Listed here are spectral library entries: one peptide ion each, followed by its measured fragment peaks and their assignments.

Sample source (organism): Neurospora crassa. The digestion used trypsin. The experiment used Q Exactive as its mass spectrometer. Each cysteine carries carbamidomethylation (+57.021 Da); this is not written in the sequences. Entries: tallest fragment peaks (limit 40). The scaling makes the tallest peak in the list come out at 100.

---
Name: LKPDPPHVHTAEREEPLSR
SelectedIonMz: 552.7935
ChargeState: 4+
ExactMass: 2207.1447
mz_array: [110.072, 126.056, 129.103, 166.060, 175.120, 185.092, 195.076, 197.165, 209.141, 213.087, 235.119, 237.135, 242.186, 408.012, 427.747, 431.236, 439.216, 472.293, 503.244, 504.254, 514.931, 520.935, 529.348, 543.776, 548.435, 579.633, 585.637, 594.302, 616.377, 653.832, 654.323, 662.836, 712.370, 780.893, 820.005, 829.426, 877.942, 910.447, 1249.694, 1349.309]
intensity_array: [15, 3, 100, 3, 12, 9, 2, 3, 4, 7, 11, 4, 3, 2, 7, 2, 2, 12, 2, 10, 2, 16, 2, 2, 2, 3, 35, 11, 3, 2, 2, 25, 20, 10, 2, 23, 9, 2, 2, 2]
assignment: ["immonium H", null, null, null, "y1", "internal PD-28", null, null, "internal HV-28", "internal PD", "internal PH", "internal HV", "b2", null, null, null, null, "y4", null, null, null, "y13^3", null, "y9^2", null, "b15^3", "y15^3", "y10^2", null, "y11-18^2", "y11-17^2", "y11^2", "y12^2", "y13^2", null, "y14^2", "y15^2", null, null, null]
ID confidence: 99%

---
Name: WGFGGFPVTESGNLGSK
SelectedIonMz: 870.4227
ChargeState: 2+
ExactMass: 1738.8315
mz_array: [120.081, 129.102, 130.065, 132.081, 147.113, 159.092, 169.134, 170.060, 177.102, 197.129, 205.097, 227.083, 232.113, 244.109, 262.119, 291.169, 319.139, 346.155, 364.164, 381.193, 391.176, 404.249, 431.169, 438.213, 448.198, 460.198, 477.225, 488.193, 505.217, 575.316, 607.266, 608.277, 652.287, 662.346, 685.312, 791.390, 798.403, 892.435, 1070.532, 1088.560]
intensity_array: [100, 22, 49, 15, 16, 90, 31, 15, 14, 20, 15, 31, 18, 77, 34, 28, 19, 23, 21, 17, 14, 20, 15, 30, 17, 23, 18, 16, 19, 25, 33, 14, 25, 49, 14, 21, 15, 46, 15, 96]
assignment: ["immonium F", "y1-18", null, null, "y1", "immonium W", "internal PV-28", null, "internal GF-28", "internal PV", "internal GF", null, null, "b2", "internal GFG", "y3", "internal GFGG", null, null, null, "b3", "y4", null, "y9-17^2", "b4", null, "a5", null, "b5", "y6", null, null, "b6", "y7", null, "y8", null, "y9", null, "y11"]
ID confidence: 99%

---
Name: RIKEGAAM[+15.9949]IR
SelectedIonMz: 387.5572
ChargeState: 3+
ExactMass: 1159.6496
mz_array: [101.071, 102.056, 110.072, 112.087, 115.087, 116.071, 120.081, 129.066, 129.103, 130.086, 136.076, 147.113, 155.081, 157.109, 158.092, 175.119, 183.112, 183.149, 225.171, 242.200, 255.164, 264.169, 270.191, 287.219, 288.203, 305.690, 314.203, 349.183, 349.719, 366.224, 371.240, 398.290, 435.237, 442.279, 506.275, 513.313, 570.340, 571.336, 687.373, 699.373]
intensity_array: [13, 18, 84, 14, 17, 10, 18, 5, 100, 15, 36, 17, 9, 12, 11, 67, 5, 9, 10, 16, 12, 9, 16, 12, 14, 9, 24, 8, 9, 12, 23, 20, 5, 41, 14, 14, 28, 10, 9, 8]
assignment: [null, "immonium E", null, "immonium R-17", null, null, null, null, null, null, null, null, null, "y1-18", "y1-17", "y1", null, null, null, "a2", "b4-18^2", "b4^2", "b2", null, "y2", null, null, null, null, "precursor-64^3", "y3-64", "b3", "y3", "y4-64", "y4", "y5-64", "y6-64", null, null, null]
ID confidence: 99%